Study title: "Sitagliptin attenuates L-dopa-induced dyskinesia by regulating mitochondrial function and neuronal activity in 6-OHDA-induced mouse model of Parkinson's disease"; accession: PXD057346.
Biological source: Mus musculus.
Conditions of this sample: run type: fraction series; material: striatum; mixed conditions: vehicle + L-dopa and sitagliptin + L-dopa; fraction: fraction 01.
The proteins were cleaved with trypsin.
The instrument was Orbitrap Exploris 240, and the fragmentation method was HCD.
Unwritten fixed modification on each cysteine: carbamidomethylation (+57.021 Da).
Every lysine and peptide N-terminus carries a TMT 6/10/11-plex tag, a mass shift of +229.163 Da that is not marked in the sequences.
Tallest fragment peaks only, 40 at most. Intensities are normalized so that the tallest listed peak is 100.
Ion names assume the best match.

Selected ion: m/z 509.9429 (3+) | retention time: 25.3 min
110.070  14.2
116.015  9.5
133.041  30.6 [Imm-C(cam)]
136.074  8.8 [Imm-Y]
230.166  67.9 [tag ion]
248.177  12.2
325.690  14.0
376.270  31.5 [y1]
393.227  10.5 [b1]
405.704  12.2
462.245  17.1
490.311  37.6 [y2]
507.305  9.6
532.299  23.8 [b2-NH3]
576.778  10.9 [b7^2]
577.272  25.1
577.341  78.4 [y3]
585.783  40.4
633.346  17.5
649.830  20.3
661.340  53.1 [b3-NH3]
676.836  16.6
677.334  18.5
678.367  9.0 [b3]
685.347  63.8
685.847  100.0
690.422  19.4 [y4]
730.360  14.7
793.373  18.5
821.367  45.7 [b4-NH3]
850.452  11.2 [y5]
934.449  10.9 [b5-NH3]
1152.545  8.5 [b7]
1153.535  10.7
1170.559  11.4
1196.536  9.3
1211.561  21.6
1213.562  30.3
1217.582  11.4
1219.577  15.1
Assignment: YRECLSNK - confident, 99%
Modifications: only the fixed ones
Chemical formula: C60[13C]8H112N16[15N]2O19S
Precursor error: -13.9 ppm
Intensity explained: 46%
Bonds covered: 6 of 7
Source protein: THO complex subunit 5 homolog (Thoc5, Q8BKT7)
Residues: 205-212